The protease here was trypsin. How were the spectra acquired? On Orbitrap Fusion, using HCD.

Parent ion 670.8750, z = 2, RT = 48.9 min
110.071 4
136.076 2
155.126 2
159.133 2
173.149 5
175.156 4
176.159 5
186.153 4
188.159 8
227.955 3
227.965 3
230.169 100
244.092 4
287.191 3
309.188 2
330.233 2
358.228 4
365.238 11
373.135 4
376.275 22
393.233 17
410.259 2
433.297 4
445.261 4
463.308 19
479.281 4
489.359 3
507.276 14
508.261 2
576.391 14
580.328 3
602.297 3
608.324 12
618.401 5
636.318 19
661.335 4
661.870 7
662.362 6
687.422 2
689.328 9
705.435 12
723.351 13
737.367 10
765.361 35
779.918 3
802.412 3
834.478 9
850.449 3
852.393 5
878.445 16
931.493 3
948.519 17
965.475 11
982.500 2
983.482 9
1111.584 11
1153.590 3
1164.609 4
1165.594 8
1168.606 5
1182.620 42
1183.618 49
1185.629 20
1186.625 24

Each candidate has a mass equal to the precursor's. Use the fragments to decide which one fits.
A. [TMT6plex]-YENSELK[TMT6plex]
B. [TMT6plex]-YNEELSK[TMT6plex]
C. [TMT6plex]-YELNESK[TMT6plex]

B - [TMT6plex]-YNEELSK[TMT6plex].

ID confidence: 99%
Peak annotations: 376.28 (y1), 463.31 (y2), 576.39 (y3), 705.44 (y4), 834.48 (y5), 948.52 (y6), 393.23 (b1), 507.28 (b2), 636.32 (b3), 765.36 (b4), 878.45 (b5), 965.48 (b6), 687.42 (y4-H2O), 931.49 (y6-NH3), 365.24 (a1), 479.28 (a2), 608.32 (a3), 737.37 (a4), 850.45 (a5), 661.87 (parent-H2O²⁺), 662.36 (parent-NH3²⁺), 373.14 (NEE internal), 136.08 (imm(Y)), 230.17 (tag ion)